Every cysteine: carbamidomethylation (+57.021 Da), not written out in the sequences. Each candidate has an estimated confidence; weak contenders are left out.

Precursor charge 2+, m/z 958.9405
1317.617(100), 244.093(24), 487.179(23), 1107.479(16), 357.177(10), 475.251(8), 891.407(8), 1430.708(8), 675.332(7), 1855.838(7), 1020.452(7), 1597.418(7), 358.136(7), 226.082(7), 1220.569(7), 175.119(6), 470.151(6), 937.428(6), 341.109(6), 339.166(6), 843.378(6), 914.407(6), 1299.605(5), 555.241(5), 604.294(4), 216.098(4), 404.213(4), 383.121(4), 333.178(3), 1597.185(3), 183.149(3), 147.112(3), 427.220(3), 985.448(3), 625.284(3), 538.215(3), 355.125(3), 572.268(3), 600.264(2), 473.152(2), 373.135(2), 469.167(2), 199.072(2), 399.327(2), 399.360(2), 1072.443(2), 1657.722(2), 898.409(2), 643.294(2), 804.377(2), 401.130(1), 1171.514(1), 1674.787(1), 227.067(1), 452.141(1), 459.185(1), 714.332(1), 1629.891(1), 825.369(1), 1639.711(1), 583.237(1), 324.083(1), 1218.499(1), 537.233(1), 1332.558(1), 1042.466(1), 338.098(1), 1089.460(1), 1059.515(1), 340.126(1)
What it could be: {"NENELPLSESEAEAAGEK": "high"}
Modified residues: none; Molecular formula: C78H125N21O35; Calculated mass: 1915.8647 Da; Explained intensity: 76%; Source protein: Glycogen debranching enzyme (A0A3Q0KC14); Protein positions: 391-408; Taxon: Schistosoma mansoni; Precursor neutral mass: 1915.866 Da
Annotation: y13 1317.617, b2 244.093, b4 487.179, y11 1107.479, int(NEL) 357.177, y5 475.251, y9 891.407, y14 1430.708, y7 675.332, y10 1020.452, b3 358.136, b2-H2O 226.082, y12 1220.569, b4-NH3 470.151, b3-NH3 341.109, int(NEL-H2O) 339.166, y13-H2O 1299.605, y6 604.294, a2 216.098, y4 404.213, y3 333.178, y1 147.112, int(PLSE) 427.220, int(ENE-H2O) 355.125, a5 572.268, b5 600.264, int(ENE) 373.135, b4-H2O 469.167, int(PLSESE) 643.294, y8 804.377, b2-NH3 227.067, a4 459.185, b5-NH3 583.237, b3-H2O 340.126

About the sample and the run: The sample analysed here came from Schistosoma mansoni. Sample conditions: material: esophageal fragment; time: adult, 45 days after mouse infection. enzyme=trypsin.